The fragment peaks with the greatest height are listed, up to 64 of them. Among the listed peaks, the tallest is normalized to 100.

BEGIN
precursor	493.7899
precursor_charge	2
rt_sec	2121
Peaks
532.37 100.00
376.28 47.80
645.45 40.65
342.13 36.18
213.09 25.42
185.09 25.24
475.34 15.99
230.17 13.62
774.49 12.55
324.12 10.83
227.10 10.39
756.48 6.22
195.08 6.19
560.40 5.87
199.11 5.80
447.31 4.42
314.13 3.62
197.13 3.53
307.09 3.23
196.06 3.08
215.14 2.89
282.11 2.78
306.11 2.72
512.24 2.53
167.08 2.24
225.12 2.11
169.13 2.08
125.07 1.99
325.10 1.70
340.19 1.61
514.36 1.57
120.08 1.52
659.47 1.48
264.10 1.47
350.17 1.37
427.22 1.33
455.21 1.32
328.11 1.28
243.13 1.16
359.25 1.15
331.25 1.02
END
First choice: DPELGVK(+229.16)
Conf.: confident
Monoisotopic mass: 985.5647 Da
Intensity explained: 90%
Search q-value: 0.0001
Order not shown by the fragments: D1-P2
Peak identities:
a2: 185.09
b2-H2O: 195.08
internal PE-CO: 199.11
b2: 213.09
internal EL-CO: 215.14
internal EL-H2O: 225.12
internal PE: 227.10
tag ion: 230.17
internal EL: 243.13
a3: 314.13
b3-H2O: 324.12
internal PEL: 340.19
b3: 342.13
y1-NH3: 359.25
y1: 376.28
a4: 427.22
b4: 455.21
y2: 475.34
b5: 512.24
y3-H2O: 514.36
y3: 532.37
y4: 645.45
y5-H2O: 756.48
y5: 774.49

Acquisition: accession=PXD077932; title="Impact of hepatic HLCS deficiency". Species of origin: Mus musculus. Recorded for this sample: run type: fraction series; material: liver; genotype: Hlcs floxed; time: 24 h fasted; tmt mix: eGFP-injected control and iCre-injected Hlcs liver knockout; fraction: 5. Digest: trypsin. Acquisition: HCD on Orbitrap Fusion Lumos.